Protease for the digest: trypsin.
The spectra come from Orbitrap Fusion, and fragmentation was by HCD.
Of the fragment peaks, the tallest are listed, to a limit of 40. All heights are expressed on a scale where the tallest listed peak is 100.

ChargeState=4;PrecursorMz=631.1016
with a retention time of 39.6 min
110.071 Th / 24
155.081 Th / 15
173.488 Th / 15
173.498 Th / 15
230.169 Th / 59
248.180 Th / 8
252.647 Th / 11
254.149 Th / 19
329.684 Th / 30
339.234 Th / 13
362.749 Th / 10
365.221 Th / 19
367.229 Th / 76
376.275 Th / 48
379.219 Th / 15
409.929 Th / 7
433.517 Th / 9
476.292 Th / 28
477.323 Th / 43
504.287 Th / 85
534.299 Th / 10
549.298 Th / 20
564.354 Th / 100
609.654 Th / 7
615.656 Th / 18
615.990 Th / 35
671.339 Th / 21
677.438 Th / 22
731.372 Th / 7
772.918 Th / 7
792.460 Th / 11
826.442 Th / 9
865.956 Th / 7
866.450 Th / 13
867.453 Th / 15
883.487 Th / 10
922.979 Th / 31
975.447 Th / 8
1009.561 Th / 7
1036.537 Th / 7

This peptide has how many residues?
16 residues long.

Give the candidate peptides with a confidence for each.
[+229.1629]-HHPGVLK[+229.1629]EEDEDISTK[+229.1629] (high)

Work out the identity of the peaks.
564.35: y3, 504.29: b2, 367.23: b1, 230.17: cleaved tag, 376.28: y1, 477.32: y2, 615.99: b12+++ 13C, 922.98: b12++, 329.68: b4++, 476.29: a2, 110.07: imm H, 677.44: y4, 254.15: internal PGV, 615.66: b12+++, 155.08: internal PG, 379.22: b5++, 339.23: a1, 252.65: b2++, 792.46: y5, 534.30: b10+++, 826.44: y10++, 1009.56: y14++, 731.37: internal K[+229.1629]EED, 1036.54: y7, 409.93: b7+++

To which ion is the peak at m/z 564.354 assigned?
The annotation at m/z 564.354 is y3, which stands for the last 3 residues (STK), charge 1+.

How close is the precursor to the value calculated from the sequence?
From the calculated m/z, 631.1021, an error of -0.8 ppm follows.

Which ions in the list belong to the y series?
y1, y2, y3, y4, y5, y7, y10 and y14.